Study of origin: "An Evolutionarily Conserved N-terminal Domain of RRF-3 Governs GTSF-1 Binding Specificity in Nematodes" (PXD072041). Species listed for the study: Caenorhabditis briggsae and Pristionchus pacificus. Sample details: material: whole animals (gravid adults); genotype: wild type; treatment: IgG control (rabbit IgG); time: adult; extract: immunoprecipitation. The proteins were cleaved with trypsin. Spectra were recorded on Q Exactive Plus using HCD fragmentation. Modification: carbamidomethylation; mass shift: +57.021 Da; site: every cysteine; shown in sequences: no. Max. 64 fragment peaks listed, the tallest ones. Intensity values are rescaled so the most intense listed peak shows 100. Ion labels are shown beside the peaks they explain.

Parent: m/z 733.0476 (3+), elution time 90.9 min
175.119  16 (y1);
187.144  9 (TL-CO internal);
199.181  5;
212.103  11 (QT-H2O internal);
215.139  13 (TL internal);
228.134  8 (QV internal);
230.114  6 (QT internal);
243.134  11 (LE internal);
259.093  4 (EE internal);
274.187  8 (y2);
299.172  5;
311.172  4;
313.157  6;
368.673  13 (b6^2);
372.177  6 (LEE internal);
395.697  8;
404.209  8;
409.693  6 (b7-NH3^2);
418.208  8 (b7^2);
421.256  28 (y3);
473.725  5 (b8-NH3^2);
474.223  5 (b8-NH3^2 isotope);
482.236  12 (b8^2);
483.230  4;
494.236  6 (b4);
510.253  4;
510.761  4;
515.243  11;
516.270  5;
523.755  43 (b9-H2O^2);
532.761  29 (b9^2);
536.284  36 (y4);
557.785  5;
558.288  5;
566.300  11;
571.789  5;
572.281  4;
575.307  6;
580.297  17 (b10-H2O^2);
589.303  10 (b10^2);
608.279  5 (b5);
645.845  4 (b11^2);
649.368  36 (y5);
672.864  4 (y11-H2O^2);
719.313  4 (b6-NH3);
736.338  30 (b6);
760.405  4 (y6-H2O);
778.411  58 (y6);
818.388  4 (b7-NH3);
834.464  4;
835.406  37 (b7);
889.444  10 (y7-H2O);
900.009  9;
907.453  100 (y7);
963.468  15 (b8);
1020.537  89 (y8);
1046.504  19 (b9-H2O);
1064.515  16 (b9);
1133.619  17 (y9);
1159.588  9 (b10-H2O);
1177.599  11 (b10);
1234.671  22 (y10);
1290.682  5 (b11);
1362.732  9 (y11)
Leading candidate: IDHQNQVQTLLEEIDFVR (99%)
Modified residues: none | Elemental formula: C96H153N27O32 | Precursor error: +1.6 ppm | Explained intensity: 88% | Bond coverage: 14 of 17 | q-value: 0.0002 | Protein match: Ifa-1 (WBGene00093410, A0A2A6D1W1) | Protein positions: 1210-1227 | Observed mass: 2196.121 Da | Residues whose order the peaks leave open: I1-Q4